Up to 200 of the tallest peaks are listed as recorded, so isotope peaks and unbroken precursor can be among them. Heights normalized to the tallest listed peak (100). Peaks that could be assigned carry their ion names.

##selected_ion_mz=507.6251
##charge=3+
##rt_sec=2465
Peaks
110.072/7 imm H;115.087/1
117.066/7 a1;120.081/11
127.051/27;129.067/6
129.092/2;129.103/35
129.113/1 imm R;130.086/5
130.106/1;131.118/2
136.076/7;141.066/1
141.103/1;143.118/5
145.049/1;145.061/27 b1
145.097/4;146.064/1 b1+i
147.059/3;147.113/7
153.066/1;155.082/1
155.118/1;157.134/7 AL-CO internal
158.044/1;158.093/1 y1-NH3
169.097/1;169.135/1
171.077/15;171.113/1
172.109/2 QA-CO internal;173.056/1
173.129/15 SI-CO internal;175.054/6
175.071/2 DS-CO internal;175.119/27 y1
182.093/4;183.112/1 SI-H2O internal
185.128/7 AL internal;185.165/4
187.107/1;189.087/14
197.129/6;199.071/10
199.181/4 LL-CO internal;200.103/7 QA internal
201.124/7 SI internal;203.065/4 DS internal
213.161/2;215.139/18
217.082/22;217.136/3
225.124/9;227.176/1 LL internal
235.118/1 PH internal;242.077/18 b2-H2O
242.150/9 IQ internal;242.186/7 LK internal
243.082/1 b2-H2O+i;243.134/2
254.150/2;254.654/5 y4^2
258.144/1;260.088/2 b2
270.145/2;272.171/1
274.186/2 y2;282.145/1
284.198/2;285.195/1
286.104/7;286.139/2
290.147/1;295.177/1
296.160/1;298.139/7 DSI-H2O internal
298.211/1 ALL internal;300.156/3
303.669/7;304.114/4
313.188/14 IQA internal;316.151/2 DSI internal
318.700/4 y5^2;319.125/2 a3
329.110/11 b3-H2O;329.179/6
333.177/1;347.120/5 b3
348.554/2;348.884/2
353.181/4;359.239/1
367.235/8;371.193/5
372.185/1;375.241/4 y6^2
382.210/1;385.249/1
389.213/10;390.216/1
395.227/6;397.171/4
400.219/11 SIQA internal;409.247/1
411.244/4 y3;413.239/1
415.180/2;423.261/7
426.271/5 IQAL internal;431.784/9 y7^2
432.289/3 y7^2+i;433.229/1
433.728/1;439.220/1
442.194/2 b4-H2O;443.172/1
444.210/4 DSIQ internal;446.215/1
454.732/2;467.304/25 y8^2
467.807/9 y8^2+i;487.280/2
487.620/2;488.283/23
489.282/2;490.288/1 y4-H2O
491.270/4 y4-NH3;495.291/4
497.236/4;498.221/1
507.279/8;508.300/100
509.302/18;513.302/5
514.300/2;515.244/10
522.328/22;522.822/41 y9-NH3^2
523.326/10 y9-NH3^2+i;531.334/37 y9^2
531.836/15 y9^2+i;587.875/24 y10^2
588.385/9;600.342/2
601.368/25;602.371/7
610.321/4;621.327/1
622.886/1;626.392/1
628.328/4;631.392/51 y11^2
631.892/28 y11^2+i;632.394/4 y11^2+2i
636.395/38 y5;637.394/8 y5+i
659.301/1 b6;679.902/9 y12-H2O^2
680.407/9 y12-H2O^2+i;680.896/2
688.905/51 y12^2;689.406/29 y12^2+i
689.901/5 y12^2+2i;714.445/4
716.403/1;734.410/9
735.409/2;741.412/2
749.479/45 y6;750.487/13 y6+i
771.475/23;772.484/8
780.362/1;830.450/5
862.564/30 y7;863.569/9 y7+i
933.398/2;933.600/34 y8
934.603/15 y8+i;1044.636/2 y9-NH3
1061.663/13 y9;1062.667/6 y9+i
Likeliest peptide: [Carbamyl]-TDSIQALLKPHVR
Confidence in the match: 0.90
Other candidates: none
Formula: C66H113N21O20
Calculated mass: 1519.8471 Da
Precursor error: +4.2 ppm
Cleavages seen: 12 of 12
Measured neutral mass: 1519.853 Da
Order taken from the database: none

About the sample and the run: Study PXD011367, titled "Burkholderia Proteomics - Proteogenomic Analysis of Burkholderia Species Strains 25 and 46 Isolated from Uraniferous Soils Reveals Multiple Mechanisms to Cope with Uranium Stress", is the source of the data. Sample: Burkholderia sp. H5.7(2011). Sample conditions: strain: SRS-46; genome: SAMN08567954; material: cells; treatment: uranyl nitrate; dose: 1000 µM uranium; time: 1 day; medium: 4 M medium with 0.04% yeast extract. Proteolysis: trypsin. Instrument | Q Exactive.